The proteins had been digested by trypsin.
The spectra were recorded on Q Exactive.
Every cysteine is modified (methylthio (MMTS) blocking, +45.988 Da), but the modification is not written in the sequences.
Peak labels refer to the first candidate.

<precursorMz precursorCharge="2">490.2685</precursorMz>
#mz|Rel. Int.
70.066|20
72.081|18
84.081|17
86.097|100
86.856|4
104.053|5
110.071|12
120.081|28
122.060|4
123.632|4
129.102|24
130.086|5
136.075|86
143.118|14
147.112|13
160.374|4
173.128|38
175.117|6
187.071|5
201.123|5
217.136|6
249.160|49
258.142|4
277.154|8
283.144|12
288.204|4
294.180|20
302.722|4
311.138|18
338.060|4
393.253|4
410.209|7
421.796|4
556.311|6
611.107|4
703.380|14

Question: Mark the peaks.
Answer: immonium V 72.081 | immonium K-NH3 84.081 | immonium L/I 86.097 | immonium F 120.081 | y1-H2O 129.102 | y1-NH3 130.086 | immonium Y 136.075 | y1 147.112 | a2 249.160 | b2 277.154 | int(FY-CO) 283.144 | y2 294.180 | int(FY) 311.138 | int(FYV) 410.209 | y4 556.311 | y5 703.380

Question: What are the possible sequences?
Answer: {"YIFYVFK": 0.99}

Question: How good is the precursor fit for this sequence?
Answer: The error is +1.0 ppm relative to the theoretical m/z of 490.2680.

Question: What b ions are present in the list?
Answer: b2.

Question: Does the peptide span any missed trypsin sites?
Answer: No site was missed.